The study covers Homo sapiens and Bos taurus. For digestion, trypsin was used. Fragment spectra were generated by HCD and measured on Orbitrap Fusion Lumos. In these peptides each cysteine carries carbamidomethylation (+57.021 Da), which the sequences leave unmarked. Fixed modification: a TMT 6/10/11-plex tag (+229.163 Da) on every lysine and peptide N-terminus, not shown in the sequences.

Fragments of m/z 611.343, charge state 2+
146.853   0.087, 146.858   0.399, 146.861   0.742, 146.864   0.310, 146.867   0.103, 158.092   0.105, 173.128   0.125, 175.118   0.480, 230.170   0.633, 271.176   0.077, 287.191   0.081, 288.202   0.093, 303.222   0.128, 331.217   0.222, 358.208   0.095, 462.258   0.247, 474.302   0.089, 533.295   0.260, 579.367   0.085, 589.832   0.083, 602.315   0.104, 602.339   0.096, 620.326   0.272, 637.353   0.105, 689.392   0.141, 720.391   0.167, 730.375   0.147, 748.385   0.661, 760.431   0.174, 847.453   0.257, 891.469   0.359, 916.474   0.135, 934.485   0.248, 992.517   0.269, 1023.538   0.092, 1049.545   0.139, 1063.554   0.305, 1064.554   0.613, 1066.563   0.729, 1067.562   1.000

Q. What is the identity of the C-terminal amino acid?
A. R, that is, arginine.

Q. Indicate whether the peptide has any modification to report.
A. None to report.

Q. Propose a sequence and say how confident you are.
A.
1. TMASQVSIR [0.99]

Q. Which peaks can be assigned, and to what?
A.
* 158.092 = y1-NH3
* 175.118 = y1
* 230.170 = whole tag
* 271.176 = y2-NH3
* 288.202 = y2
* 303.222 = a1
* 331.217 = b1
* 358.208 = y3-NH3
* 462.258 = b2
* 474.302 = y4
* 533.295 = b3
* 602.315 = b4-H2O
* 620.326 = b4
* 689.392 = y6
* 720.391 = a5
* 730.375 = b5-H2O
* 748.385 = b5
* 760.431 = y7
* 847.453 = b6
* 891.469 = y8
* 916.474 = b7-H2O
* 934.485 = b7

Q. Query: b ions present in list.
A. b1, b2, b3, b4, b5, b6 and b7.

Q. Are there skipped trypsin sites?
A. The peptide contains none.

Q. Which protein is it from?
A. Large ribosomal subunit protein mL45 (MRPL45, Q9BRJ2, Homo sapiens), residues 115 to 123.

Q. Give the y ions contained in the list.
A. y1, y2, y4, y6, y7 and y8.